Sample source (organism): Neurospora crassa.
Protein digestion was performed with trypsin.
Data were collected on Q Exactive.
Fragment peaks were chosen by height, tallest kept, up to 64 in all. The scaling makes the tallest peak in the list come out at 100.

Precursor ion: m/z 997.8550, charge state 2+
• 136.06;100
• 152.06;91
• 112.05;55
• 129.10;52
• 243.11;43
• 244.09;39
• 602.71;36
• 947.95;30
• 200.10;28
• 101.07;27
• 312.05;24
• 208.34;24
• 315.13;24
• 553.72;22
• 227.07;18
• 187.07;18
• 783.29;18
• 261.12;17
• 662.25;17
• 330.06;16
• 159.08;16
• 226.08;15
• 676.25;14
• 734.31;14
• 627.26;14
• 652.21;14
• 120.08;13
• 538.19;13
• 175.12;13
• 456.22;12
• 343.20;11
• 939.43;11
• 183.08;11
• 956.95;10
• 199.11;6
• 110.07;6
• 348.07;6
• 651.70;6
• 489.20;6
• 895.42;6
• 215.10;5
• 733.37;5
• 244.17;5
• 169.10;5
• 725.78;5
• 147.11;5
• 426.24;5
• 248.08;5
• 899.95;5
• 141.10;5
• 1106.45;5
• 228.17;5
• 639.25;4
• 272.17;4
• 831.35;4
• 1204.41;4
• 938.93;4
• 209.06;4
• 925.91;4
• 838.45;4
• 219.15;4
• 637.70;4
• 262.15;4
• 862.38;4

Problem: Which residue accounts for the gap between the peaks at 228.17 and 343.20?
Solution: The separation is 115.03, consistent with aspartate (D) at residue mass 115.03.

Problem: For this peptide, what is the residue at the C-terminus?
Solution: N, that is, asparagine.

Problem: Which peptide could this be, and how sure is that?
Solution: KVDT(+79.97)DDS(+79.97)HDEFVDAQN
How sure: 99%

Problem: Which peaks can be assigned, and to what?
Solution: 101.07 = imm Q, 110.07 = imm H, 120.08 = imm F, 228.17 = b2, 243.11 = y2-H2O, 244.09 = y2-NH3, 261.12 = y2, 315.13 = y3-NH3, 343.20 = b3, 426.24 = b4-H3PO4, 538.19 = b9-H3PO4++, 602.71 = b10-H3PO4++, 651.70 = b10++, 676.25 = b11-H3PO4++, 725.78 = b12-H3PO4++, 783.29 = b13-H3PO4++, 1204.41 = b10-H3PO4